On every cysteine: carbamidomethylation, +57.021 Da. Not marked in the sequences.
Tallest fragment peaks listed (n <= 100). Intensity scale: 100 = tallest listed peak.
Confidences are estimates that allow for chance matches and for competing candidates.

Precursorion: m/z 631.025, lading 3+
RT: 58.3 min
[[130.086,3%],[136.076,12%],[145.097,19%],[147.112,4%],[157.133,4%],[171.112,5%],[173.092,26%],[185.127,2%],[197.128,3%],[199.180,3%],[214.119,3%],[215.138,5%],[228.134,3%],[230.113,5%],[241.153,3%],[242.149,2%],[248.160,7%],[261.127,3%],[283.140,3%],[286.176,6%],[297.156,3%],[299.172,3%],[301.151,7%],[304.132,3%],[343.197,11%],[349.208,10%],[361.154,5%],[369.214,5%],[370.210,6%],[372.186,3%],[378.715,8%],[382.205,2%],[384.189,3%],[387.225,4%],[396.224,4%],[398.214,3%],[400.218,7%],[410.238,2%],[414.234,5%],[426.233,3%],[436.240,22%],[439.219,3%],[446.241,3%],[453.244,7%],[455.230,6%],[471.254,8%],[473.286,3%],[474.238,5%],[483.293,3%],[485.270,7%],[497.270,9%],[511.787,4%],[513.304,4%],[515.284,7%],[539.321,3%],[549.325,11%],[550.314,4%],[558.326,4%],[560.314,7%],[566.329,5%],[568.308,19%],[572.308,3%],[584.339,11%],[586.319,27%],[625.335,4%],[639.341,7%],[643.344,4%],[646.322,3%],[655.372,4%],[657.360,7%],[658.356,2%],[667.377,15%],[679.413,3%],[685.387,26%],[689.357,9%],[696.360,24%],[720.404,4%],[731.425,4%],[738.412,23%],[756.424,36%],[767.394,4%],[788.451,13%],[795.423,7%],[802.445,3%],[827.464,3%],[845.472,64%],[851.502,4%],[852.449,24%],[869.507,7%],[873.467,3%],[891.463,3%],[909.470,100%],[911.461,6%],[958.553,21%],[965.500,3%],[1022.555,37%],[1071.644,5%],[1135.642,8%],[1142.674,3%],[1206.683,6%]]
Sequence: TALTGAAVAILGGVM(+15.99)LSTTK, firm
PTMs: oxidation on M15; Formula: C82H147N21O27S; Calculated mass: 1890.0496 Da; Bonds covered: 17 of 19; Protein match: Putative glycolate oxidase, subunit GlcD (HMP0721_1530, E6MHP5); Protein's organism: Pseudoramibacter alactolyticus; Precursor neutral mass: 1890.053 Da; Order not fixed by the main ion series: T1-A2, G5-A6
Peaks accounted for: 130.086 = y1-NH3 | 145.097 = a2 | 147.112 = y1 | 157.133 = internal AL-CO | 171.112 = internal AV | 173.092 = b2 | 185.127 = internal AL | 197.128 = internal LT-H2O | 214.119 = internal GGV | 215.138 = internal LT | 228.134 = internal LGG | 230.113 = internal TGA | 242.149 = internal AAV | 248.160 = y2 | 261.127 = internal M(+15.99)L | 286.176 = b3 | 299.172 = internal GAAV | 301.151 = internal TGAA | 304.132 = internal GVM(+15.99) | 343.197 = internal ALTG | 349.208 = y3 | 361.154 = internal GGVM(+15.99) | 369.214 = b4-H2O | 387.225 = b4 | 398.214 = y7(2+) | 426.233 = b5-H2O | 436.240 = y4 | 497.270 = b6-H2O | 515.284 = b6 | 549.325 = y5 | 558.326 = a7 | 568.308 = b7-H2O | 586.319 = b7 | 667.377 = b8-H2O | 685.387 = b8 | 696.360 = y6 | 731.425 = y7-CH4SO | 738.412 = b9-H2O | 756.424 = b9 | 788.451 = y8-CH4SO | 795.423 = y7 | 845.472 = y9-CH4SO | 851.502 = b10-H2O | 852.449 = y8 | 869.507 = b10 | 891.463 = y9-H2O | 909.470 = y9 | 958.553 = y10-CH4SO | 1022.555 = y10 | 1071.644 = y11-CH4SO | 1135.642 = y11 | 1142.674 = y12-CH4SO | 1206.683 = y12

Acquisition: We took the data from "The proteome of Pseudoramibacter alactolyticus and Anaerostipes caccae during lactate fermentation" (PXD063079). Species in the dataset: Anaerostipes caccae and Pseudoramibacter alactolyticus. Conditions of this sample: material: cells; time: mid-exponential phase. The protein sample was treated with trypsin for digestion. MS instrument: Q Exactive | fragmentation: HCD.